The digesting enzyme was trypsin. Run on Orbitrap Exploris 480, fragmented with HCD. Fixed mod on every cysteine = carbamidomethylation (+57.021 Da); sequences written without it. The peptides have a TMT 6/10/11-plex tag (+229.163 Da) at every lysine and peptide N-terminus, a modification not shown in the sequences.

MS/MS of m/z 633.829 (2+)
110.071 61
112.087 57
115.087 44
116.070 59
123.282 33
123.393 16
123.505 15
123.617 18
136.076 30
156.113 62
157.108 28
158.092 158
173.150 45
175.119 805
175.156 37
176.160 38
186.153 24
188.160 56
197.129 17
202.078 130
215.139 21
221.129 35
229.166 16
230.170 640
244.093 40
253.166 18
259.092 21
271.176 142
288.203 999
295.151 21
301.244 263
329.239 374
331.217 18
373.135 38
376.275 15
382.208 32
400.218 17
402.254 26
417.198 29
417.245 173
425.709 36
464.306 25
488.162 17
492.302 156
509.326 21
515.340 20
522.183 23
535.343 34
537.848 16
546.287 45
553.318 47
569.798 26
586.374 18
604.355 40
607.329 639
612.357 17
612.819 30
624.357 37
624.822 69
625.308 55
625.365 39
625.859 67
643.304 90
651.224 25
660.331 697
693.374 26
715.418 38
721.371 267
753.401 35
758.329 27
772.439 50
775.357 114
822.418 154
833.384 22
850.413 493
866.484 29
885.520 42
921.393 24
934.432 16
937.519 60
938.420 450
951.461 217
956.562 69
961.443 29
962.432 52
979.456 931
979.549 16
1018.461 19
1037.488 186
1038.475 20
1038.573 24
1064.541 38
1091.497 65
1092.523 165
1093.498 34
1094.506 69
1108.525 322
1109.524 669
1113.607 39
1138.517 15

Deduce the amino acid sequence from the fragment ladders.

Charge 2+ and m/z 633.829 put the neutral mass of the precursor at 1265.643 Da.

Start at 19.018 (water plus a proton) and follow the y series from the C-terminus:
y1 175.119: +156.101 = R
y2 288.203: +113.084 = L/I
y3 417.245: +129.042 = E
y4 546.287: +129.042 = E
y5 660.331: +114.044 = N
y6 775.357: +115.026 = D
y7 938.420: +163.063 = Y
From the final y ion to the full peptide (MH+): 328.23 = V with the terminal +229.16

Take a proton (1.007) as the start and read the b series from the N-terminus:
b1 329.239: +328.232 = V with the terminal +229.16
b2 492.302: +163.063 = Y
b3 607.329: +115.027 = D
b4 721.371: +114.042 = N
b5 850.413: +129.042 = E
b6 979.456: +129.043 = E
Gap between the last b ion and the whole peptide (MH+, less water): 269.18 = maybe L/I + R; order not shown

VYDNEEIR is the matched peptide, and its calculated mass is 1265.645 Da. Note that the steps do not separate L from I.

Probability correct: 99%
Identified fragments: 175.119 y1 +R, 288.203 y2 +I, 417.245 y3 +E, 546.287 y4 +E, 660.331 y5 +N, 775.357 y6 +D, 938.420 y7 +Y, 329.239 b1 +V, 492.302 b2 +Y, 607.329 b3 +D, 721.371 b4 +N, 850.413 b5 +E, 979.456 b6 +E, 157.108 y1-H2O, 158.092 y1-NH3, 271.176 y2-NH3, 400.218 y3-NH3, 643.304 y5-NH3, 758.329 y6-NH3, 921.393 y7-NH3, 833.384 b5-NH3, 961.443 b6-H2O, 962.432 b6-NH3, 301.244 a1, 464.306 a2, 693.374 a4, 822.418 a5, 951.461 a6, 624.822 precursor-H2O²⁺, 244.093 internal NE, 259.092 internal EE, 373.135 internal NEE, 488.162 internal DNEE, 522.183 internal YDNE, 112.087 immonium R-NH3, 136.076 immonium Y, 230.170 intact tag